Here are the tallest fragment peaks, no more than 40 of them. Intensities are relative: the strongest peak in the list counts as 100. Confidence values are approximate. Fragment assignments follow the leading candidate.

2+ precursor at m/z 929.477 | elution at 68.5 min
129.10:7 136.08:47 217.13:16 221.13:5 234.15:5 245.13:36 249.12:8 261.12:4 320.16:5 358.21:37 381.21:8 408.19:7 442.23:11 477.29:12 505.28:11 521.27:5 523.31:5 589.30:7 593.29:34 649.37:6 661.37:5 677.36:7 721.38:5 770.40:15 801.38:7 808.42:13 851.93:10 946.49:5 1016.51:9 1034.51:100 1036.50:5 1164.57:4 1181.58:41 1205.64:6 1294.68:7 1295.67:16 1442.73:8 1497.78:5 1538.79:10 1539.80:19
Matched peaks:
mz,ion
234.15,y2 +SK
381.21,y3 +F
593.29,y5 +PD
721.38,y6 +K
808.42,y7 +S
1034.51,y9 +PE
1181.58,y10 +F
1294.68,y11 +L
1538.79,y13 +PF
320.16,b3 +GVY
677.36,b6 +PFL
1016.51,y9-H2O
1164.57,y10-NH3
129.10,a2
649.37,a6
217.13,internal PF-CO
245.13,internal PF
261.12,internal YP
358.21,internal PFL
408.19,internal YPF
442.23,internal PESK
505.28,internal PFLF
521.27,internal YPFL
136.08,imm. Y
Ranking: {"GVYPFLFPESKPDFSK": "99%"}
Mods: none
Share of listed intensity explained: 76%
Bond coverage: 9 of 15
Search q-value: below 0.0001
Organism: Sordaria macrospora
Precursor neutral mass: 1856.939 Da
Order taken from the database: G1-Y3, P4-F5, P8-E9, P12-D13, S15-K16

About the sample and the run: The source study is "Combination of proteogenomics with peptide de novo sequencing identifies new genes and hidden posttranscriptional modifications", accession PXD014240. The sample was obtained from Sordaria macrospora. Sample conditions: strain: R19027 (wild type); genotype: wild type; genome: PRJNA391581; material: mycelium; time: 7 days; medium: BMM liquid medium; method: trypsin digestion, pH 8. Protease for the digest: trypsin.